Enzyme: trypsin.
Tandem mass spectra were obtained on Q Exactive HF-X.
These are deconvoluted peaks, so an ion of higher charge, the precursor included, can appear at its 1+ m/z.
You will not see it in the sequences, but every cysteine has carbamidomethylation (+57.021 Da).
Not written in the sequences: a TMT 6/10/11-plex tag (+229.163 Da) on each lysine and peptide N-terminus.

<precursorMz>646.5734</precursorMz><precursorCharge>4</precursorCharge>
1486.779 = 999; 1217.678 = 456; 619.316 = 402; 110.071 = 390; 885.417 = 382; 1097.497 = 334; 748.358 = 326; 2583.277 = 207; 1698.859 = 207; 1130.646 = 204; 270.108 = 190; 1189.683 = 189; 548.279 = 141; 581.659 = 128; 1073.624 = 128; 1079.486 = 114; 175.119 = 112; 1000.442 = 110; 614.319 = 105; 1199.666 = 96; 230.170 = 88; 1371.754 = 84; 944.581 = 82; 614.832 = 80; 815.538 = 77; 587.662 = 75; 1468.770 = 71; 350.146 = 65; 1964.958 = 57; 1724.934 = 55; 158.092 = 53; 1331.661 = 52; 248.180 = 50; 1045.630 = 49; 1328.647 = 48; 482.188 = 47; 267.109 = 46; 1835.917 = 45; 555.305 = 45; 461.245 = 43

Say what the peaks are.
110.071 -> imm. H, 158.092 -> y1-NH3, 175.119 -> y1, 230.170 -> tag ion, 267.109 -> int HE, 270.108 -> int PGD, 350.146 -> int PDH, 461.245 -> y4, 482.188 -> int PGDPD, 548.279 -> y5, 619.316 -> y6, 748.358 -> y7, 815.538 -> b3, 885.417 -> y8, 944.581 -> b4, 1000.442 -> y9, 1045.630 -> a5, 1073.624 -> b5, 1079.486 -> y10-H2O, 1097.497 -> y10, 1130.646 -> b6, 1189.683 -> a7, 1199.666 -> b7-H2O, 1217.678 -> b7, 1371.754 -> b9, 1468.770 -> b10-H2O, 1486.779 -> b10, 1698.859 -> b12, 1835.917 -> b13, 1964.958 -> b14, 2583.277 -> prec

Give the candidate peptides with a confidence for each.
KVEEEGSPGDPDHEASTQGR
Confidence: 0.99

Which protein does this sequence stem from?
Opioid growth factor receptor (OGFR, Q9NZT2), residues 309 to 328.